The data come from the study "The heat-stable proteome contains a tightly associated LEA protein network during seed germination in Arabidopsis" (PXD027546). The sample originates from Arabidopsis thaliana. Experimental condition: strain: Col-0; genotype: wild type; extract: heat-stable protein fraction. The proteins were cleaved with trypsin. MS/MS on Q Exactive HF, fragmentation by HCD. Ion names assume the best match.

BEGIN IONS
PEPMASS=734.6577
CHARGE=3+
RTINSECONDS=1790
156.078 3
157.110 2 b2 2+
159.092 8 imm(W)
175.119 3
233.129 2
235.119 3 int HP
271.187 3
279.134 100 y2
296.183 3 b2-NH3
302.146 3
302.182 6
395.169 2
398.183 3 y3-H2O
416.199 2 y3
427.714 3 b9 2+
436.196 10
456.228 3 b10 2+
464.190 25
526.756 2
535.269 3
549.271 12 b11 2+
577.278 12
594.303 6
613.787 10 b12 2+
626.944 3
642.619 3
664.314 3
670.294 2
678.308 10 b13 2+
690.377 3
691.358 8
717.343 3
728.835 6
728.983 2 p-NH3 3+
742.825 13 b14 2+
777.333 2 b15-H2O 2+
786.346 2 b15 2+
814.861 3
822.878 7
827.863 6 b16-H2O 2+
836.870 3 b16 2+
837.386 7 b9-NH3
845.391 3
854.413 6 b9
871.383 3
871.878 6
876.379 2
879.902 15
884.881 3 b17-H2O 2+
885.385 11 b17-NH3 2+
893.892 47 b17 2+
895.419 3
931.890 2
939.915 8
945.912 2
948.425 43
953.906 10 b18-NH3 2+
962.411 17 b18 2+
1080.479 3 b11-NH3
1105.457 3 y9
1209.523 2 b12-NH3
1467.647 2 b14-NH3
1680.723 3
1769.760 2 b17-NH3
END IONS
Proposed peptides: {"RRPGGGSGEGWEEESTNHPY": "firm"}
Theoretical neutral mass: 2200.9522 Da; Share of listed intensity explained: 59%; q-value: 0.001; Measured neutral mass: 2200.951 Da; Specificity: one end was not made by the enzyme; Order not fixed by the main ion series: P3-E9, P19-Y20